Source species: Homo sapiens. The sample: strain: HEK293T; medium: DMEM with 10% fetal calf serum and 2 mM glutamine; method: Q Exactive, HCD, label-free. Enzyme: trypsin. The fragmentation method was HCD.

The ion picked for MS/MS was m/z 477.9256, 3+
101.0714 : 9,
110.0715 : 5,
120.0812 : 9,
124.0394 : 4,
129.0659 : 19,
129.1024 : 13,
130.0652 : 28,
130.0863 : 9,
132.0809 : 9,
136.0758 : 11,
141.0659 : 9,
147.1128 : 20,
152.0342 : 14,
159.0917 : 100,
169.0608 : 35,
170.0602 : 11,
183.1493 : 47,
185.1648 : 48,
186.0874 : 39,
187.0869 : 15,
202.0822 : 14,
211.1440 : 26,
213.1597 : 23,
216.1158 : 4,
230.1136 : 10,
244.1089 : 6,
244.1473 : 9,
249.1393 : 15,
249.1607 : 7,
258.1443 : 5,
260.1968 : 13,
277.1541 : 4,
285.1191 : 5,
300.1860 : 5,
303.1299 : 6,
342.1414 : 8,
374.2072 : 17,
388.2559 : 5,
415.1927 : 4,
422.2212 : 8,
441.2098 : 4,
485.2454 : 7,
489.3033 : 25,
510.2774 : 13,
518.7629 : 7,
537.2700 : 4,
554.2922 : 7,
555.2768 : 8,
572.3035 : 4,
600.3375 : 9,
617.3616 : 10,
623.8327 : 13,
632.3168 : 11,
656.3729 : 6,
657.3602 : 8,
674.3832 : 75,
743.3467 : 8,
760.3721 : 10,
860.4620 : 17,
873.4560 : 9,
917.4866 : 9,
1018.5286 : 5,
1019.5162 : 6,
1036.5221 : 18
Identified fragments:
147.1128 → y1
260.1968 → y2
388.2559 → y3
489.3033 → y4
617.3616 → y5
674.3832 → y6
860.4620 → y7
917.4866 → y8
1018.5286 → y9
213.1597 → b2
572.3035 → b6
129.1024 → y1-H2O
130.0863 → y1-NH3
600.3375 → y5-NH3
656.3729 → y6-H2O
657.3602 → y6-NH3
422.2212 → y7-NH3 2+
554.2922 → b6-H2O
555.2768 → b6-NH3
185.1648 → a2
186.0874 → int(GQ)
202.0822 → int(SN)
230.1136 → int(QT)
244.1089 → int(GW)
285.1191 → int(SNT-H2O)
303.1299 → int(SNT)
415.1927 → int(GQTQ)
101.0714 → imm. Q
159.0917 → imm. W
Proposed peptides:
#1 VLSNTGWGQTQIK (confidence 99%)
PTMs: none | Formula: C63H102N18O20 | Mass error: +2.2 ppm | Share of listed intensity explained: 55% | Bonds covered: 10 of 12 | Taxon: Homo sapiens | Precursor neutral mass: 1430.755 Da | Residues whose order the peaks leave open: V1-L2, S3-N4